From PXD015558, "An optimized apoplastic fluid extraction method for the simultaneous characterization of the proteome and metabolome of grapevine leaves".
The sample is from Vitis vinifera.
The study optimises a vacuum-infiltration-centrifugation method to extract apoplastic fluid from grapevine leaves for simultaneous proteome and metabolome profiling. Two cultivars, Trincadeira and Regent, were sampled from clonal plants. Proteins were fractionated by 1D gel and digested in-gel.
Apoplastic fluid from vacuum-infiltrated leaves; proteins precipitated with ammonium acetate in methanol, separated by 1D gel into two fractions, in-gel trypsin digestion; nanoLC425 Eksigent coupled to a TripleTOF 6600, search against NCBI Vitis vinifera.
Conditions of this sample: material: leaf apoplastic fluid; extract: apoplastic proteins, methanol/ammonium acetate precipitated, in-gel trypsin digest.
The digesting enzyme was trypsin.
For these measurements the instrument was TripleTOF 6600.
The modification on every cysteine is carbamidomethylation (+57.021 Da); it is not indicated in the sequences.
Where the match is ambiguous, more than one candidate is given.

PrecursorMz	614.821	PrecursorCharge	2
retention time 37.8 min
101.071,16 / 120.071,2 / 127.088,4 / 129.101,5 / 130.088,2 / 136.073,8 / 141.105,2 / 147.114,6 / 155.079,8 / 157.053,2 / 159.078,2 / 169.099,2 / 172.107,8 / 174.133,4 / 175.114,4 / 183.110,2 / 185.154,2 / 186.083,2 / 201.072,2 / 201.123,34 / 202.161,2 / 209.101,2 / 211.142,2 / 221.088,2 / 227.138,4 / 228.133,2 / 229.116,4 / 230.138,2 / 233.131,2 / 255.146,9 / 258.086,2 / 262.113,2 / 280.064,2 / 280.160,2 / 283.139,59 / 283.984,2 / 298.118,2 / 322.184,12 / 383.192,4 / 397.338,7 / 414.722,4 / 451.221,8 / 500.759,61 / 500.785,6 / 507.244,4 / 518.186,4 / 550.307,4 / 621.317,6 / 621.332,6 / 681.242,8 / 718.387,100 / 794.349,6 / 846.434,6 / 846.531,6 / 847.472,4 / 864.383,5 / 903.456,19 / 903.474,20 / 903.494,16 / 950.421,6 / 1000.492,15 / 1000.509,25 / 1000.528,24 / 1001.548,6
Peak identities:
- 175.114: y1 +R
- 322.184: y2 +F
- 451.221: y3 +E
- 550.307: y4 +V
- 621.332: y5 +A
- 718.387: y6 +P
- 846.434: y7 +Q
- 903.474: y8 +G
- 1000.528: y9 +P
- 500.759: y9^2
- 229.116: b2 +DL
- 383.192: b4 +PG
- 414.722: y7-H2O^2
- 201.123: a2
- 127.088: internal PG-CO
- 141.105: internal PA-CO
- 155.079: internal PG
- 169.099: internal PA
- 186.083: internal GQ
- 211.142: internal LP
- 283.139: internal PGQ
- 101.071: Imm-Q
- 1001.548: y9 13C
Putative peptide: DLPGQPAVEFR (99%)
Formula: C55H85N15O17; Monoisotopic mass: 1227.6248 Da; Explained intensity: 63%; Cleavages seen: 9 of 10; Measured neutral mass: 1227.627 Da; Order not fixed by the main ion series: D1-L2